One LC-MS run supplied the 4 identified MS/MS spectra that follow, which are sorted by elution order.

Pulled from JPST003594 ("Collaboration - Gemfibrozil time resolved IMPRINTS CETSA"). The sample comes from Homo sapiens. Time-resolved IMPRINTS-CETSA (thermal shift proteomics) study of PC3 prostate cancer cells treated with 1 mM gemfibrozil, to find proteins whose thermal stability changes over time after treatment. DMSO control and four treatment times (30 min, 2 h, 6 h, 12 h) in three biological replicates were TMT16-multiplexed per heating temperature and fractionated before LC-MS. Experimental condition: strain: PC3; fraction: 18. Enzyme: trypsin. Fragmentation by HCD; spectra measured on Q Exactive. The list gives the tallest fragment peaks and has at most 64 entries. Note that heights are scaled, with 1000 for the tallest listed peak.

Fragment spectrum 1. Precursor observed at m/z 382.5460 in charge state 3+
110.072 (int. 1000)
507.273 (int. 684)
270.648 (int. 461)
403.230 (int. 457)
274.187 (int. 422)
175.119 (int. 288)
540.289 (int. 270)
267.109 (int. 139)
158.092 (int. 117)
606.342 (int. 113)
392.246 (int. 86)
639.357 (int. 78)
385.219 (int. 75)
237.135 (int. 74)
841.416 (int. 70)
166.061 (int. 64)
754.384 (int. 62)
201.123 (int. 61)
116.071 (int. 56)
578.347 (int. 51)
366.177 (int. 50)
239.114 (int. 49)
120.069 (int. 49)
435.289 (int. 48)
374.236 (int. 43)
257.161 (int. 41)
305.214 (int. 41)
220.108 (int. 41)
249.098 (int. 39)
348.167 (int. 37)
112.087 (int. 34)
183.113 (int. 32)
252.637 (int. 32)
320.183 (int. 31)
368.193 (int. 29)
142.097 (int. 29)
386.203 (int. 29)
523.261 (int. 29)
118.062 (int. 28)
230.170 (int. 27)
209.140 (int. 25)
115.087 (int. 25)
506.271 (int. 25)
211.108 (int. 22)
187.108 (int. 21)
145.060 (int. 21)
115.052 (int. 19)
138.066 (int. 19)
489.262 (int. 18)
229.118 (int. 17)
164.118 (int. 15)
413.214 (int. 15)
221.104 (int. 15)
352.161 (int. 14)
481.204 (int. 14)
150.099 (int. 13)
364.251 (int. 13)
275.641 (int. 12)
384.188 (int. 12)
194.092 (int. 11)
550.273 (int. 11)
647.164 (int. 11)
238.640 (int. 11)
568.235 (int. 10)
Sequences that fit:
1. (+304.21)-SDVHEVR (confidence 99%)
Modified residues: a TMTpro tag on the N-terminus
Chemical formula: C42[13C]7H81N13[15N]2O16
Intensity explained: 86%
Organism: Homo sapiens
Interpreted peaks:
110.072 (int. 1000) imm(H)
507.273 (int. 684) b2
270.648 (int. 461) y4++
403.230 (int. 457) y3
274.187 (int. 422) y2
175.119 (int. 288) y1
540.289 (int. 270) y4
267.109 (int. 139) int HE
158.092 (int. 117) y1-NH3
606.342 (int. 113) b3
392.246 (int. 86) b1
639.357 (int. 78) y5
385.219 (int. 75) y3-H2O
237.135 (int. 74) int VH
841.416 (int. 70) none
166.061 (int. 64) none
754.384 (int. 62) y6
201.123 (int. 61) int EV-CO
116.071 (int. 56) none
578.347 (int. 51) a3
366.177 (int. 50) int VHE
239.114 (int. 49) int HE-CO
120.069 (int. 49) none
435.289 (int. 48) none
374.236 (int. 43) none
257.161 (int. 41) y2-NH3
305.214 (int. 41) intact tag
220.108 (int. 41) none
249.098 (int. 39) int HE-H2O
348.167 (int. 37) int VHE-H2O
112.087 (int. 34) imm(R-NH3)
183.113 (int. 32) none
252.637 (int. 32) none
320.183 (int. 31) y5++
368.193 (int. 29) none
142.097 (int. 29) none
386.203 (int. 29) y3-NH3
523.261 (int. 29) y4-NH3
118.062 (int. 28) none
230.170 (int. 27) none
209.140 (int. 25) int VH-CO
115.087 (int. 25) none
506.271 (int. 25) none
211.108 (int. 22) int EV-H2O
187.108 (int. 21) none
145.060 (int. 21) none
115.052 (int. 19) none
138.066 (int. 19) none
489.262 (int. 18) b2-H2O
229.118 (int. 17) int EV
164.118 (int. 15) none
413.214 (int. 15) none
221.104 (int. 15) none
352.161 (int. 14) int DVH
481.204 (int. 14) int DVHE
150.099 (int. 13) none
364.251 (int. 13) a1
275.641 (int. 12) none
384.188 (int. 12) none
194.092 (int. 11) none
550.273 (int. 11) none
647.164 (int. 11) none
238.640 (int. 11) none
568.235 (int. 10) none

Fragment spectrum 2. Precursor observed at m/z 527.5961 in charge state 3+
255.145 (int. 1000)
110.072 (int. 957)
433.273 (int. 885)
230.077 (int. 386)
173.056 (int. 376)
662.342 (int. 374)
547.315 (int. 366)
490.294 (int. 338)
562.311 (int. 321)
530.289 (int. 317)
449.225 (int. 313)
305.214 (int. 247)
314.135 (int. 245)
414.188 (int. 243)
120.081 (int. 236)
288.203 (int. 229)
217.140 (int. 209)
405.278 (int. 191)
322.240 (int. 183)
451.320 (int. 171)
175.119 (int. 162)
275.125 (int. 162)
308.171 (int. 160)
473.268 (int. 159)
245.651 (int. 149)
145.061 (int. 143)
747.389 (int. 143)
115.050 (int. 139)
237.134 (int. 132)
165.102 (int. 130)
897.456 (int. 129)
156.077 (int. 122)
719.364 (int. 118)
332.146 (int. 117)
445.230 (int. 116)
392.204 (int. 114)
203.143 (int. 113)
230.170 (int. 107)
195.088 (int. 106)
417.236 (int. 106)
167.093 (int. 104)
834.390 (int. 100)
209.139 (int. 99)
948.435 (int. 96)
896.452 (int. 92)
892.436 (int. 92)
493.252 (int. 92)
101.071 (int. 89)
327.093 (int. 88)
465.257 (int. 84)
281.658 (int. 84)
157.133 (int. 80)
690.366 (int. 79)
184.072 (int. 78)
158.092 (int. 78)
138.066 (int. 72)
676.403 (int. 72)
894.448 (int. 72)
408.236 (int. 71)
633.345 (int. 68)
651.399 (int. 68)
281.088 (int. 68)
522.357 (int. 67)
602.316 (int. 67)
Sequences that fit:
1. (+304.21)-QGGDGDGGALGHHV (confidence 99%)
Modified residues: a TMTpro tag on the N-terminus
Chemical formula: C59[13C]7H102N20[15N]2O23
Intensity explained: 68%
Organism: Homo sapiens
Interpreted peaks:
255.145 (int. 1000) y2
110.072 (int. 957) imm(H)
433.273 (int. 885) b1
230.077 (int. 386) int GGD
173.056 (int. 376) int GD
662.342 (int. 374) b4
547.315 (int. 366) b3
490.294 (int. 338) b2
562.311 (int. 321) y5
530.289 (int. 317) b3-NH3
449.225 (int. 313) y4
305.214 (int. 247) intact tag
314.135 (int. 245) none
414.188 (int. 243) none
120.081 (int. 236) none
288.203 (int. 229) none
217.140 (int. 209) none
405.278 (int. 191) a1
322.240 (int. 183) none
451.320 (int. 171) none
175.119 (int. 162) none
275.125 (int. 162) int HH
308.171 (int. 160) int LGH
473.268 (int. 159) b2-NH3
245.651 (int. 149) none
145.061 (int. 143) int GD-CO
747.389 (int. 143) y8
115.050 (int. 139) int GG
237.134 (int. 132) y2-H2O
165.102 (int. 130) none
897.456 (int. 129) none
156.077 (int. 122) none
719.364 (int. 118) b5
332.146 (int. 117) int GHH
445.230 (int. 116) int LGHH
392.204 (int. 114) y3
203.143 (int. 113) none
230.170 (int. 107) none
195.088 (int. 106) int GH
417.236 (int. 106) none
167.093 (int. 104) int GH-CO
834.390 (int. 100) b6
209.139 (int. 99) none
948.435 (int. 96) b8
896.452 (int. 92) none
892.436 (int. 92) none
493.252 (int. 92) none
101.071 (int. 89) imm(Q)
327.093 (int. 88) none
465.257 (int. 84) none
281.658 (int. 84) y5++
157.133 (int. 80) none
690.366 (int. 79) y7
184.072 (int. 78) none
158.092 (int. 78) none
138.066 (int. 72) none
676.403 (int. 72) none
894.448 (int. 72) none
408.236 (int. 71) none
633.345 (int. 68) y6
651.399 (int. 68) none
281.088 (int. 68) none
522.357 (int. 67) none
602.316 (int. 67) none

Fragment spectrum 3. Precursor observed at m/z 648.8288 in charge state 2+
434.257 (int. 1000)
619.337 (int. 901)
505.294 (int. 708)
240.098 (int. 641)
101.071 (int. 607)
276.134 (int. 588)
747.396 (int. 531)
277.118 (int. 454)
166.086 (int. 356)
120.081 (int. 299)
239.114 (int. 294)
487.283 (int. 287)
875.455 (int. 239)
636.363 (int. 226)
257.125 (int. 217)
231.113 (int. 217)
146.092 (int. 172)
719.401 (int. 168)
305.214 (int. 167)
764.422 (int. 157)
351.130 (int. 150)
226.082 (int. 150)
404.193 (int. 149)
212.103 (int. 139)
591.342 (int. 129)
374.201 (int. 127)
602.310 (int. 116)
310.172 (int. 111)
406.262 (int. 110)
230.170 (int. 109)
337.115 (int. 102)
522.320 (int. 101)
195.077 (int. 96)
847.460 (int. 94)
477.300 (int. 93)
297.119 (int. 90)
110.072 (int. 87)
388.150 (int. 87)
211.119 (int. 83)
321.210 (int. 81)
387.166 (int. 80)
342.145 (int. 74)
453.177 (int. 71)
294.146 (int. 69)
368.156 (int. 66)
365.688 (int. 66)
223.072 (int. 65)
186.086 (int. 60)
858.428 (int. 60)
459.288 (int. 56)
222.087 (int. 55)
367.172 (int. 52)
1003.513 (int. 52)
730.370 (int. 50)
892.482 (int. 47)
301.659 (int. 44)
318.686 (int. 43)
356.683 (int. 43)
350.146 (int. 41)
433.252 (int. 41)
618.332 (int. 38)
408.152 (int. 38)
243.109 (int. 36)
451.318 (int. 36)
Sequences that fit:
1. (+304.21)-EANQQQQF (confidence 99%)
Modified residues: a TMTpro tag on the N-terminus
Chemical formula: C49[13C]7H86N14[15N]2O19
Intensity explained: 64%
Organism: Homo sapiens
Interpreted peaks:
434.257 (int. 1000) b1
619.337 (int. 901) b3
505.294 (int. 708) b2
240.098 (int. 641) none
101.071 (int. 607) imm(Q)
276.134 (int. 588) y2-H2O
747.396 (int. 531) b4
277.118 (int. 454) y2-NH3
166.086 (int. 356) y1
120.081 (int. 299) imm(F)
239.114 (int. 294) none
487.283 (int. 287) b2-H2O
875.455 (int. 239) b5
636.363 (int. 226) none
257.125 (int. 217) int QQ
231.113 (int. 217) none
146.092 (int. 172) none
719.401 (int. 168) a4
305.214 (int. 167) intact tag
764.422 (int. 157) none
351.130 (int. 150) none
226.082 (int. 150) none
404.193 (int. 149) y3-H2O
212.103 (int. 139) none
591.342 (int. 129) a3
374.201 (int. 127) none
602.310 (int. 116) b3-NH3
310.172 (int. 111) none
406.262 (int. 110) a1
230.170 (int. 109) none
337.115 (int. 102) none
522.320 (int. 101) none
195.077 (int. 96) none
847.460 (int. 94) a5
477.300 (int. 93) a2
297.119 (int. 90) none
110.072 (int. 87) none
388.150 (int. 87) none
211.119 (int. 83) none
321.210 (int. 81) none
387.166 (int. 80) none
342.145 (int. 74) none
453.177 (int. 71) none
294.146 (int. 69) y2
368.156 (int. 66) none
365.688 (int. 66) none
223.072 (int. 65) none
186.086 (int. 60) int AN
858.428 (int. 60) b5-NH3
459.288 (int. 56) none
222.087 (int. 55) none
367.172 (int. 52) none
1003.513 (int. 52) b6
730.370 (int. 50) b4-NH3
892.482 (int. 47) none
301.659 (int. 44) none
318.686 (int. 43) none
356.683 (int. 43) none
350.146 (int. 41) none
433.252 (int. 41) none
618.332 (int. 38) none
408.152 (int. 38) none
243.109 (int. 36) int NQ
451.318 (int. 36) none

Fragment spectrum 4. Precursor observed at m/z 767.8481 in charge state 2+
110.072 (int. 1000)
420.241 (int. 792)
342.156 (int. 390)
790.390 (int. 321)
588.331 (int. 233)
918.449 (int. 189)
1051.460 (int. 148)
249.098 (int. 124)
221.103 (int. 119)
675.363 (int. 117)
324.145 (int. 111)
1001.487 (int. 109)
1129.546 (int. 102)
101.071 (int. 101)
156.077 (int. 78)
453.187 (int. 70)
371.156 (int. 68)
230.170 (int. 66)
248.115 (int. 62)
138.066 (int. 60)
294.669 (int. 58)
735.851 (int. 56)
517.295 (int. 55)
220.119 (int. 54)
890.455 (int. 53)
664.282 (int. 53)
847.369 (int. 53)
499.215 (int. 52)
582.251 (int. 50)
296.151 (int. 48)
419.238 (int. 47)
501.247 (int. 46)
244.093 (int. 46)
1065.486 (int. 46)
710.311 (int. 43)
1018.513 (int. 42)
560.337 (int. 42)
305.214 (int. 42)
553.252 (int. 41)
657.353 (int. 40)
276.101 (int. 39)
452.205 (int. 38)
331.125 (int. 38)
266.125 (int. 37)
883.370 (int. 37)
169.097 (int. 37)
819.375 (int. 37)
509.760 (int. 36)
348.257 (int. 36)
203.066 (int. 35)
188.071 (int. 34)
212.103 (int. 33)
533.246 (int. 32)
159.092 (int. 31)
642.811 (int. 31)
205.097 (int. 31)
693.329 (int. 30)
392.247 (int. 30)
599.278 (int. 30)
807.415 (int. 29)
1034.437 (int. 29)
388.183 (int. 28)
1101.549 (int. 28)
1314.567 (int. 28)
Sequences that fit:
1. (+304.21)-DPASDQM(+15.99)QHW (confidence 99%)
Modified residues: a TMTpro tag on the N-terminus and oxidation on M7
Chemical formula: C59[13C]7H96N16[15N]2O22S
Intensity explained: 76%
Organism: Homo sapiens
Interpreted peaks:
110.072 (int. 1000) imm(H)
420.241 (int. 792) b1
342.156 (int. 390) y2
790.390 (int. 321) b5
588.331 (int. 233) b3
918.449 (int. 189) b6
1051.460 (int. 148) y9-CH4SO
249.098 (int. 124) none
221.103 (int. 119) none
675.363 (int. 117) b4
324.145 (int. 111) y2-H2O
1001.487 (int. 109) b7-CH4SO
1129.546 (int. 102) b8-CH4SO
101.071 (int. 101) imm(Q)
156.077 (int. 78) none
453.187 (int. 70) y3-NH3
371.156 (int. 68) int PASD
230.170 (int. 66) none
248.115 (int. 62) none
138.066 (int. 60) none
294.669 (int. 58) none
735.851 (int. 56) prec-CH4SO++
517.295 (int. 55) b2
220.119 (int. 54) none
890.455 (int. 53) a6
664.282 (int. 53) none
847.369 (int. 53) none
499.215 (int. 52) int PASDQ
582.251 (int. 50) none
296.151 (int. 48) none
419.238 (int. 47) none
501.247 (int. 46) none
244.093 (int. 46) int DQ
1065.486 (int. 46) b7
710.311 (int. 43) none
1018.513 (int. 42) none
560.337 (int. 42) a3
305.214 (int. 42) intact tag
553.252 (int. 41) y4-CH4SO
657.353 (int. 40) b4-H2O
276.101 (int. 39) int QM(+15.99)
452.205 (int. 38) y3-H2O
331.125 (int. 38) int SDQ
266.125 (int. 37) int QH
883.370 (int. 37) y7-CH4SO
169.097 (int. 37) int PA
819.375 (int. 37) none
509.760 (int. 36) none
348.257 (int. 36) none
203.066 (int. 35) int SD
188.071 (int. 34) none
212.103 (int. 33) none
533.246 (int. 32) none
159.092 (int. 31) imm(W)
642.811 (int. 31) none
205.097 (int. 31) y1
693.329 (int. 30) none
392.247 (int. 30) a1
599.278 (int. 30) none
807.415 (int. 29) none
1034.437 (int. 29) none
388.183 (int. 28) none
1101.549 (int. 28) none
1314.567 (int. 28) none